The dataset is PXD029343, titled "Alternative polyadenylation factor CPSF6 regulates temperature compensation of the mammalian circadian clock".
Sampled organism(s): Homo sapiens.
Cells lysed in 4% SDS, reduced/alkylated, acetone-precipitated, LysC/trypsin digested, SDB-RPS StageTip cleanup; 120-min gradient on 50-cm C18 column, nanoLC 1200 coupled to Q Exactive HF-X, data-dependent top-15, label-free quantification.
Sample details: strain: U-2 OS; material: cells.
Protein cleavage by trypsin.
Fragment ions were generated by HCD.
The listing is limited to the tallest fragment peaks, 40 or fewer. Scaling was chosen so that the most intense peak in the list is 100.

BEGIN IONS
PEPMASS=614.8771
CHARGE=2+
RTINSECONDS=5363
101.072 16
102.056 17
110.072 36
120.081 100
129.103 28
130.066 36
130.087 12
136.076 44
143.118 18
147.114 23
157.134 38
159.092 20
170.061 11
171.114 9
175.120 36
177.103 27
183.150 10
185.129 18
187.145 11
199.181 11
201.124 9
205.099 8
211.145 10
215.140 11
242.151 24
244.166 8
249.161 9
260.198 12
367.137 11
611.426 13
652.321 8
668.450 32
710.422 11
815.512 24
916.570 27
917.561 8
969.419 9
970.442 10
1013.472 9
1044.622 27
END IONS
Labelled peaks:
  120.081 imm. F
  157.134 a2
  175.120 y1
  668.450 y6
  1044.622 y10
  177.103 internal FG-CO
  916.570 y8
  815.512 y7
  242.151 b3
  185.129 b2
  143.118 internal LG-CO
  611.426 y5
  211.145 internal PL
  183.150 internal PL-CO
  171.114 internal LG
  205.099 internal FG
Likeliest peptide: ALGATFGPLLLR
Confidence: 0.99
Modified residues: none | Formula: C58H97N15O14 | Calculated monoisotopic mass: 1227.7339 Da | Share of listed intensity explained: 53% | Bond coverage: 7 of 11 | Source protein: Phosphatidylinositol 3-kinase regulatory subunit beta (PIK3R2, O00459) | Protein positions: 245-256 | Taxon: Homo sapiens | Neutral mass: 1227.740 Da